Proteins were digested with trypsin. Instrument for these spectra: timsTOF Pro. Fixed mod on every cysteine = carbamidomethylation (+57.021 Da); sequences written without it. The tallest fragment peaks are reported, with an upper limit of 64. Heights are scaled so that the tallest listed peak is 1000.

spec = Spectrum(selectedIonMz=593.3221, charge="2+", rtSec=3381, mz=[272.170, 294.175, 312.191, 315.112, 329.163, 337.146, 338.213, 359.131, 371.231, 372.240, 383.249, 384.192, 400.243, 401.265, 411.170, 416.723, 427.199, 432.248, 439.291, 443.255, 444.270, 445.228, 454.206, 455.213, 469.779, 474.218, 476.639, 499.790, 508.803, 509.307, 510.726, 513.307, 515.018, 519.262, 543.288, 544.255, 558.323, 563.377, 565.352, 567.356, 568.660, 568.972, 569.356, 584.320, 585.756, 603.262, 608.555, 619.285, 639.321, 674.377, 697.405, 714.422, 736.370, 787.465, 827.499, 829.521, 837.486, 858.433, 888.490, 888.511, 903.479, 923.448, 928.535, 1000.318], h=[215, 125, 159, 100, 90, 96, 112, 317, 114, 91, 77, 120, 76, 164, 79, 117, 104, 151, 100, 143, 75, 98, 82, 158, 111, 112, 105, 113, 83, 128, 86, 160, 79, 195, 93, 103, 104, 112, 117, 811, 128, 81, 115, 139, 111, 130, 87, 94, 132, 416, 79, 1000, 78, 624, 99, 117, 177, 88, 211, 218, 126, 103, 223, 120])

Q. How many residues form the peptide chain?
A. The peptide is 10 residues long.

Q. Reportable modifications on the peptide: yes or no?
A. No reportable modification.

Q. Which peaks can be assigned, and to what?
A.
| m/z | ion |
|---|---|
| 714.422 | y6 |
| 567.356 | y5 |
| 359.131 | b3 |
| 272.170 | y2 |
| 513.307 | y9²⁺ |
| 312.191 | int(PTI) |
| 584.320 | p-H2O²⁺ |
| 371.231 | y3 |
| 827.499 | y7 |
| 619.285 | b5 |
| 454.206 | b4-H2O |
| 697.405 | y6-NH3 |

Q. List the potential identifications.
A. CPTIFPVVPR
ID confidence: high
Alternatives: none found

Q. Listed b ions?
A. b3 and b5.

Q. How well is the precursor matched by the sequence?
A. Theoretical m/z = 593.3261, thus error = -6.7 ppm.

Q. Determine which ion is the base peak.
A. That peak, m/z 714.422, is y6: the last 6 residues (FPVVPR), charge 1+.

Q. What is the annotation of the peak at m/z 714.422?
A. m/z 714.422 is labelled y6, which refers to the last 6 residues (FPVVPR), charge 1+.